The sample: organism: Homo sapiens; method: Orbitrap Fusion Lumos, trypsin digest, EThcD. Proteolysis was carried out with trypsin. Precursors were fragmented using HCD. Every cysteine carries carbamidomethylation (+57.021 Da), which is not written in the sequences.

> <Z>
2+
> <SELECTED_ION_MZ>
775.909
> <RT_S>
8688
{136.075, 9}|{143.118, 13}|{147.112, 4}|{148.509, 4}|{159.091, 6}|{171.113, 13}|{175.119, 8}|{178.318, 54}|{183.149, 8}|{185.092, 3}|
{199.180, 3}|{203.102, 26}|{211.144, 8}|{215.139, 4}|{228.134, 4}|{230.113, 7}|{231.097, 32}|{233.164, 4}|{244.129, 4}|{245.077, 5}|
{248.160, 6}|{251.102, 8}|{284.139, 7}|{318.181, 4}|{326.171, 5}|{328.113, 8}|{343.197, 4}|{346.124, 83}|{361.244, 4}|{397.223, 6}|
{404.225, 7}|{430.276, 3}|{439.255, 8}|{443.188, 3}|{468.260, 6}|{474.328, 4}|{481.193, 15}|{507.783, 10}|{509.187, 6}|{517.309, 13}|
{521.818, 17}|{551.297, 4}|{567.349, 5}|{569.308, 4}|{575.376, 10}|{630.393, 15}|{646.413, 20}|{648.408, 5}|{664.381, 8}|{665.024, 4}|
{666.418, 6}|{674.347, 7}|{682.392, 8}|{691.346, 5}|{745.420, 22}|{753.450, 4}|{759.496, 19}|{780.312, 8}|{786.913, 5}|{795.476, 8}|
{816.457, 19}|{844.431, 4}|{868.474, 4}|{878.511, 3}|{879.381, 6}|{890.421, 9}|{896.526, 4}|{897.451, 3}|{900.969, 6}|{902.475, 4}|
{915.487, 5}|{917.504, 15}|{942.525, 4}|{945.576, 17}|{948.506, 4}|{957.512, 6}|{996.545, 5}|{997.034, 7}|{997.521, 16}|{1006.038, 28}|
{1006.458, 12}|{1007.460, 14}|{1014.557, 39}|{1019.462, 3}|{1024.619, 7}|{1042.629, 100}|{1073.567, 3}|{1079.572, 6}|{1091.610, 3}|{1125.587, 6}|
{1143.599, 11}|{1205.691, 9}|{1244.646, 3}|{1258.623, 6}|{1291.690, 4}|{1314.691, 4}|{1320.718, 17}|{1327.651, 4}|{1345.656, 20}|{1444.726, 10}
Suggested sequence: TEDYPWLATLLTK
Conf.: 0.99
Elemental formula: C73H111N15O22 | Calculated monoisotopic mass: 1549.8028 Da | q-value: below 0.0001 | Precursor neutral mass: 1549.803 Da | Residues the ladder does not order: T1-E2
Peak assignments: 136.075 immonium Y, 147.112 y1, 159.091 immonium W, 203.102 a2, 231.097 b2, 248.160 y2, 328.113 b3-18, 346.124 b3, 361.244 y3, 397.223 int(PWL), 468.260 int(PWLA), 474.328 y4, 481.193 a4, 509.187 b4, 521.818 y9^2, 569.308 int(PWLAT), 575.376 y5, 646.413 y6, 682.392 int(PWLATL), 759.496 y7, 945.576 y8, 1024.619 y9-18, 1042.629 y9, 1205.691 y10, 1320.718 y11
Likely also present: GIFPLLDKVSDEPTADLLTQR (3+, m/z 776.76): 171.113 b2, 175.119 y1, 318.181 b3, 404.225 y3, 517.309 y4, 630.393 y5, 745.420 y6, 816.457 y7, 917.504 y8, 1014.557 y9, 1143.599 y10, 1258.623 y11, 1314.691 b12, 1345.656 y12, 1444.726 y13